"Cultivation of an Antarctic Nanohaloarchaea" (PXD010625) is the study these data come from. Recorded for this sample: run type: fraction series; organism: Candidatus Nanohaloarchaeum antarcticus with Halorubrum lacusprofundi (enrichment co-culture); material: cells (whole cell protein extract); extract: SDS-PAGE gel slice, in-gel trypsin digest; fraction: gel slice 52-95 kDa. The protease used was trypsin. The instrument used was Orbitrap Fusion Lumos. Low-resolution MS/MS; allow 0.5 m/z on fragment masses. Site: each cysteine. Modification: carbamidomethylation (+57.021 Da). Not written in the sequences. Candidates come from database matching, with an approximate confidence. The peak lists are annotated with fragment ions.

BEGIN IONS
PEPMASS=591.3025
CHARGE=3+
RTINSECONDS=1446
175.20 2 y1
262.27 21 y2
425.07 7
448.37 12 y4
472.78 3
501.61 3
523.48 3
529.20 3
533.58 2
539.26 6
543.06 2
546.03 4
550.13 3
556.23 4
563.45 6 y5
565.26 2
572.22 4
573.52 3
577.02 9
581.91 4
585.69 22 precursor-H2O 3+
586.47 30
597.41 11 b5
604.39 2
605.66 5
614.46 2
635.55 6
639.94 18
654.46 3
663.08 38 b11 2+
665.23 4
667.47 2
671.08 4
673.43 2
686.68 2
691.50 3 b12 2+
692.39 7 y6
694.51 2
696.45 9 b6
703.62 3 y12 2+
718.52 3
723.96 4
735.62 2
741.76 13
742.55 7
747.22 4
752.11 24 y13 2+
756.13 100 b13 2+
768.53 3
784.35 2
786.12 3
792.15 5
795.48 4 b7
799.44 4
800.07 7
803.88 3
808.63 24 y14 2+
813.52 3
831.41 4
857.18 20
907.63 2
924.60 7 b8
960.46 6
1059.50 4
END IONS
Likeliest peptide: RIPTEVVEREDGESR
Confidence in the match: 99%
Molecular formula: C72H122N24O28; Precursor mass error: -0.2 ppm; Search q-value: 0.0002; Order not fixed by the main ion series: T4-E5